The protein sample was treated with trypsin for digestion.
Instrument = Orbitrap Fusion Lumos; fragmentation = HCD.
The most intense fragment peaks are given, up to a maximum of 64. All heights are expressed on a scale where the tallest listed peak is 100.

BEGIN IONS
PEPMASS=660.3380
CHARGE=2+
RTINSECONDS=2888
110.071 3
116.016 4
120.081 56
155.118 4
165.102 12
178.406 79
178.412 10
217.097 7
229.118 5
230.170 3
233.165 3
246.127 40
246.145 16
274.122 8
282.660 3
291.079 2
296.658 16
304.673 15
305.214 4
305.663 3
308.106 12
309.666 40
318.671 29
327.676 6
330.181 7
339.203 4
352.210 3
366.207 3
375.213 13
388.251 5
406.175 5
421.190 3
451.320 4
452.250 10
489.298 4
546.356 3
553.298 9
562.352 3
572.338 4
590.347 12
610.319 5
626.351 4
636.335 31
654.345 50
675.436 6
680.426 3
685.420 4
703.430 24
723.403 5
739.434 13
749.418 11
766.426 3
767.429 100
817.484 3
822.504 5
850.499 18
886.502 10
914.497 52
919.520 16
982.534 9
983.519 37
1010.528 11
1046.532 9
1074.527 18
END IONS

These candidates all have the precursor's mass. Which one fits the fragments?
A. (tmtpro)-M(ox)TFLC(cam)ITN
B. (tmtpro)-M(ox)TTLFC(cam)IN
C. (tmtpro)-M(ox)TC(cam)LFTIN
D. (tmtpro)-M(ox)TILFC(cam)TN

B

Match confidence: secure, 99%
Explained peaks: b4 767.43, Imm-F 120.08, b5 914.50, b3 654.35, int. C(cam)I-28 246.13, b3-18 636.34, b4-64 703.43, b6 1074.53, b5-64 850.50, y2 246.15, a4 739.43, b3-64 590.35, int. FC(cam) 308.11, b4-18 749.42, b6-64 1010.53, b1 452.25, a5 886.50, b2 553.30, a6 1046.53, int. C(cam)I 274.12, y3 406.18, y2-17 229.12, cleaved tag 305.21, a3 626.35, b2-64 489.30, int. LFC(cam) 421.19